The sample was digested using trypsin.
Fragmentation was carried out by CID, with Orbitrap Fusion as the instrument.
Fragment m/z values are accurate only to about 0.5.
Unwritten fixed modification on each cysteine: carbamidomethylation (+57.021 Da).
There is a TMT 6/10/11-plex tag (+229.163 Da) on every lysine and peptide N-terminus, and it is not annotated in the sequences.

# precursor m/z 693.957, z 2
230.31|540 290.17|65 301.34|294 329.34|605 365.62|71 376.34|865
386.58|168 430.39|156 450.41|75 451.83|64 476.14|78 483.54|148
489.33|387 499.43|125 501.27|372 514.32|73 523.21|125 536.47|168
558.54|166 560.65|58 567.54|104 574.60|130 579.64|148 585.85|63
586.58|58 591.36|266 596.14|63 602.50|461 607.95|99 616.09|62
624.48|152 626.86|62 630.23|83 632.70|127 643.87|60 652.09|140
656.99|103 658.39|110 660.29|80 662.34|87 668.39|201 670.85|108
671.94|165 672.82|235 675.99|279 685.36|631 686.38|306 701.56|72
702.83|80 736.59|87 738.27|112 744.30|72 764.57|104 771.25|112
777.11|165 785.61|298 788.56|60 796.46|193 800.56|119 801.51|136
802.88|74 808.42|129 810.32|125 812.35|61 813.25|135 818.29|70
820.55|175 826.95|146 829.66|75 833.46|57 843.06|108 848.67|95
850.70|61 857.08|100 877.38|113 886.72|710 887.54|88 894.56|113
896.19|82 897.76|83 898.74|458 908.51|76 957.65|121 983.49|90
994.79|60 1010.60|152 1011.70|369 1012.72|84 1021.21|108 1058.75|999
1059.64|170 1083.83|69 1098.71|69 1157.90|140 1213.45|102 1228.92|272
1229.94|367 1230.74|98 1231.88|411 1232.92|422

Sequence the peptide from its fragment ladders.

In neutral form, the 2+ precursor at m/z 693.957 has a mass of 1385.899 Da.

y series, read from the C-terminus, starting from water plus a proton (19.018):
y1 376.34: +357.32 = K(+229.16)
y2 489.33: +112.99 = L/I
y3 602.50: +113.17 = L/I
y4 701.56: +99.06 = V
y5 829.66: +128.10 = Q
y6 886.72: +57.06 = G
y7 957.65: +70.93 = A
y8 1058.75: +101.10 = T
Step from the last y ion to MH+: 328.16 = V with the terminal +229.16

From the N-terminus, the b series, with one proton (1.007) as its origin:
b1 329.34: +328.33 = V with the terminal +229.16
b2 430.39: +101.05 = T
b3 501.27: +70.88 = A
b4 558.54: +57.27 = G
b6 785.61: +227.07 = a gap, perhaps A + R, or L/I + N, or Q + V
b7 898.74: +113.13 = L/I
b8 1011.70: +112.96 = L/I
The whole peptide (MH+ - H2O) lies 357.20 above the last b ion, matching K(+229.16)

For the matched peptide, VTAGQVLLK, the calculated mass is 1385.901 Da. The mass differences alone cannot distinguish L from I.

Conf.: near certain
Peak identities:
ion	m/z
y8	1058.75
y1	376.34
y6	886.72
precursor-H2O++	685.36
b1	329.34
y3	602.50
b7	898.74
y2	489.33
b3	501.27
b8	1011.70
b6	785.61
a1	301.34
b5-H2O	668.39
y8 isotope	1059.64
b4	558.54
b2	430.39
y7	957.65
y6 isotope	887.54
b8 isotope	1012.72
y5	829.66
y4	701.56
b8-NH3	994.79